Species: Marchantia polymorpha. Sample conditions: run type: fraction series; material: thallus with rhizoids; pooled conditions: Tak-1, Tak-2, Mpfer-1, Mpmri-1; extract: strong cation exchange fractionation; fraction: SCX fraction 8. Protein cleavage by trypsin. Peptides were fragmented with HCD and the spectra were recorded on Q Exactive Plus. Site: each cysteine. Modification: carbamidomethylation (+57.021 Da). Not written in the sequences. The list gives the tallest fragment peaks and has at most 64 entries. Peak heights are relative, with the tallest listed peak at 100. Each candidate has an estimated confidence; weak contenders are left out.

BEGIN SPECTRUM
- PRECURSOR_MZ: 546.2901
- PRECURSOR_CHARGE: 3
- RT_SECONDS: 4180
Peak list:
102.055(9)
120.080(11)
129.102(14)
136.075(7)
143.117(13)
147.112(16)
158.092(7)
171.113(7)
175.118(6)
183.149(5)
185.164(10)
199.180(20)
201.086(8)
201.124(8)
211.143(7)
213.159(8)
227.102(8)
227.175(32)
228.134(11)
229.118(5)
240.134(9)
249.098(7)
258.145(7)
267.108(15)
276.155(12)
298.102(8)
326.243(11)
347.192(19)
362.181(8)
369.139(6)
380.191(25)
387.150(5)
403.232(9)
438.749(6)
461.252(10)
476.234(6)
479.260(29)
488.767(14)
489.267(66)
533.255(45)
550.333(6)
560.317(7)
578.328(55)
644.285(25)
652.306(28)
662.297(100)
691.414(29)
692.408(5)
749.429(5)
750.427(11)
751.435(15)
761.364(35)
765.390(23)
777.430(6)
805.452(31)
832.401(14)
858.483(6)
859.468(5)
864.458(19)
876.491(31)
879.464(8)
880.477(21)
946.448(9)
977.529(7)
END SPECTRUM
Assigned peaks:
- a1, 102.055
- y1-H2O, 129.102
- AV-CO internal, 143.117
- y1, 147.112
- AV internal, 171.113
- LV-CO internal, 185.164
- EA internal, 201.086
- VE-CO internal, 201.124
- LV internal, 213.159
- LN internal, 228.134
- VE internal, 229.118
- b4^2, 240.134
- b2-H2O, 249.098
- y2-H2O, 258.145
- b2, 267.108
- y2, 276.155
- y3, 347.192
- b3-H2O, 362.181
- b3, 380.191
- EGEA internal, 387.150
- b7^2, 403.232
- b8^2, 438.749
- b4-H2O, 461.252
- y4, 476.234
- b4, 479.260
- y5, 533.255
- a5, 550.333
- b5-H2O, 560.317
- b5, 578.328
- y6-H2O, 644.285
- y6, 662.297
- b6, 691.414
- y7, 761.364
- b7, 805.452
- y8, 832.401
- b8-H2O, 858.483
- b8-NH3, 859.468
- b8, 876.491
- y9, 946.448
Assignment: EHLVVLNAVEGEAEK
Posterior probability: 0.99
Alternative assignments: none
Mods: none | Chemical formula: C71H117N19O25 | Calculated mass: 1635.8468 Da | Precursor error: +1.0 ppm | Explained intensity: 65% | Bond coverage: 13 of 14 | Measured neutral mass: 1635.848 Da